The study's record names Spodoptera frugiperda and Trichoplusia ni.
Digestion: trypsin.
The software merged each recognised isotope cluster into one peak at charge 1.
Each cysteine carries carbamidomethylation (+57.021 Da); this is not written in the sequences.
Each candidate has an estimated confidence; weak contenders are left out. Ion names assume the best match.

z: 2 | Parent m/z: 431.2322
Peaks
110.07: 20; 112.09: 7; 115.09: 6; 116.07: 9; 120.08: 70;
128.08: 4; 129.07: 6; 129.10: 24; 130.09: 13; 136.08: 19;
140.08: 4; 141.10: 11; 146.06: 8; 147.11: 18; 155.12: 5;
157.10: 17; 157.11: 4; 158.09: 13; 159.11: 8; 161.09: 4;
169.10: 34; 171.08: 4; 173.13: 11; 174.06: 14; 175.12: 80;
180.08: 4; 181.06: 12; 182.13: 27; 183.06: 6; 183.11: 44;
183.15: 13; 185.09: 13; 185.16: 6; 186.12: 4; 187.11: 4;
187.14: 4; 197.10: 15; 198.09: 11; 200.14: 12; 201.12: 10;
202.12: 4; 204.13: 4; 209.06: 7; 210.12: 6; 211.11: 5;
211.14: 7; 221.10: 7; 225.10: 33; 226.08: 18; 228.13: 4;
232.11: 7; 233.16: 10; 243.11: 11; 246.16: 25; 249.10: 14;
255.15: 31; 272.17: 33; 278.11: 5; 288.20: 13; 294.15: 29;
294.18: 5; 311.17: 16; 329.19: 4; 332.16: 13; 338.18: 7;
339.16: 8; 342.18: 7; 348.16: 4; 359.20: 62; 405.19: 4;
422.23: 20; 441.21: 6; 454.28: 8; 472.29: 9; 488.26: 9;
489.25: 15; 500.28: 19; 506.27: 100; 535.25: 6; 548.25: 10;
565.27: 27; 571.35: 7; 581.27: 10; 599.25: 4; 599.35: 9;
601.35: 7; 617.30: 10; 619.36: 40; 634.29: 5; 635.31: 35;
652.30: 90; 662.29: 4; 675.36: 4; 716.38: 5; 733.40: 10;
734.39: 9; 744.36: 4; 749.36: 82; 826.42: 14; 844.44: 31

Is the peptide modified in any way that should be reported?
No, there is none to report.

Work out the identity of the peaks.
112.09 -> imm R-NH3, 120.08 -> imm F, 157.11 -> y1-H2O, 158.09 -> y1-NH3, 175.12 -> y1, 225.10 -> b2-H2O, 226.08 -> b2-NH3, 243.11 -> b2, 255.15 -> y2-NH3, 272.17 -> y2, 332.16 -> FSP internal, 338.18 -> b3-H2O, 339.16 -> b3-NH3, 342.18 -> y3-NH3, 359.20 -> y3, 422.23 -> prec-H2O^2+, 488.26 -> y4-H2O, 489.25 -> y4-NH3, 506.27 -> y4, 601.35 -> y5-H2O, 619.36 -> y5, 716.38 -> y6-NH3, 733.40 -> y6

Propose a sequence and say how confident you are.
QNIFSPR - 0.99

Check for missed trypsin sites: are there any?
Count: 0.

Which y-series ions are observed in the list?
y1, y2, y3, y4, y5 and y6.